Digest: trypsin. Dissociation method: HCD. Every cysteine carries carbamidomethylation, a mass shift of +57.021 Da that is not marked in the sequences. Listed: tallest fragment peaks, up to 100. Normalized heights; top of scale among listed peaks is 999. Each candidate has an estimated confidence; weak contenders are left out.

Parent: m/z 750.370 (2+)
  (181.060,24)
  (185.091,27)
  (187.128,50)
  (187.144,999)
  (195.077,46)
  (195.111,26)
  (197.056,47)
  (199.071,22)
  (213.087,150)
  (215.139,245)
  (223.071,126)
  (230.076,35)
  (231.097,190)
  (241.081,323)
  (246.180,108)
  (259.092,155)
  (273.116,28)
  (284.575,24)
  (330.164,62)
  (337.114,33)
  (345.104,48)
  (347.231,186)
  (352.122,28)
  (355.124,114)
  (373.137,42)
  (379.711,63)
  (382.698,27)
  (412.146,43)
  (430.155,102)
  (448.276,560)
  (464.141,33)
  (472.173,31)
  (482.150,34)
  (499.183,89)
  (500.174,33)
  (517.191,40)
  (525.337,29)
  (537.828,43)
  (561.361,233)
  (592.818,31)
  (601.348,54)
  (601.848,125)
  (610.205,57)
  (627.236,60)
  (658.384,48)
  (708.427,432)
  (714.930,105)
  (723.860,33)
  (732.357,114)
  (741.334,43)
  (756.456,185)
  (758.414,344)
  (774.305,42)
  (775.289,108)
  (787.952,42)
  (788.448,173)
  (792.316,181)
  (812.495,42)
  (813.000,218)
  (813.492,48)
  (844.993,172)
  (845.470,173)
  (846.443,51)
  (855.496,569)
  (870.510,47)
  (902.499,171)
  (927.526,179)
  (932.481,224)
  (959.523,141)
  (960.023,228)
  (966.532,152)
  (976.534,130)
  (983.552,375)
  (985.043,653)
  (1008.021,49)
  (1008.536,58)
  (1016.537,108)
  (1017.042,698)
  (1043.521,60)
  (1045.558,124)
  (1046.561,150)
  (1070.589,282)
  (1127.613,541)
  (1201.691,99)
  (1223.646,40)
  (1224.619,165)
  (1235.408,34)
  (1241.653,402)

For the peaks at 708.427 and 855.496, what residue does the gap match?
The distance between the peaks is 147.069, which fits the residue mass of phenylalanine (F), 147.068.

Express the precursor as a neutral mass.
The neutral mass is 1498.725 Da, from (m/z − 1.00728) × 2.

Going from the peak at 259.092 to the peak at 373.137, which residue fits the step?
The spacing comes out at 114.045. That corresponds to asparagine (N), residue mass 114.043.

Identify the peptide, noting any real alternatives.
* [Acetyl]-DTNGSQFFITTVK	very high

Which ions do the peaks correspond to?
{"y2": 246.18, "y3": 347.23, "y4": 448.28, "y5": 561.36, "y6": 708.43, "y7": 855.50, "y8": 983.55, "y9": 1070.59, "y10": 1127.61, "y11": 1241.65, "b2": 259.09, "b3": 373.14, "b4": 430.16, "b5": 517.19, "b7": 792.32, "y8-NH3": 966.53, "y11-H2O": 1223.65, "y11-NH3": 1224.62, "b2-H2O": 241.08, "b3-H2O": 355.12, "b4-H2O": 412.15, "b5-H2O": 499.18, "b6-H2O": 627.24, "b7-H2O": 774.31, "b7-NH3": 775.29, "a2": 231.10, "IT-CO internal": 187.14, "IT internal": 215.14}

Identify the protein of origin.
Peptidyl-prolyl cis-trans isomerase B (PPIB, P23284), residues 146 to 158.

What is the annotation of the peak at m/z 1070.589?
m/z 1070.589 is identified as y9, representing the last 9 residues (SQFFITTVK), charge 1+.